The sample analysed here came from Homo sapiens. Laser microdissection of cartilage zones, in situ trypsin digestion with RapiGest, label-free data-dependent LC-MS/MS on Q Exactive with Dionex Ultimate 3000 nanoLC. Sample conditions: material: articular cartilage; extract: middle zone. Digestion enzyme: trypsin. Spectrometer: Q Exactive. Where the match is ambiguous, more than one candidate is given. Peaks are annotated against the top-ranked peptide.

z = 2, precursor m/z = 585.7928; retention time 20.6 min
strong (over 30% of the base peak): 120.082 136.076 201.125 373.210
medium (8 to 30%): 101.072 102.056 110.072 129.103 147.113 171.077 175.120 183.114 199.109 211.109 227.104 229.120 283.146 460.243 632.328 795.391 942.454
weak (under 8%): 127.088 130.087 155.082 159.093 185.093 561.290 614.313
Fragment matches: 147.113 -> y1+, 373.210 -> y3+, 460.243 -> y4+, 561.290 -> y5+, 632.328 -> y6+, 795.391 -> y7+, 942.454 -> y8+, 229.120 -> b2+, 129.103 -> y1-H2O+, 130.087 -> y1-NH3+, 614.313 -> y6-H2O+, 211.109 -> b2-H2O+, 102.056 -> a1+, 201.125 -> a2+, 185.093 -> internal SP, 199.109 -> internal PE-CO, 227.104 -> internal PE, 120.082 -> Imm-F, 136.076 -> Imm-Y
Possible identities:
1. EVFYATSPEK - 0.99
Error: +9.0 ppm
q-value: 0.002
Organism: Homo sapiens
Order taken from the database: E1-V2, P8-E9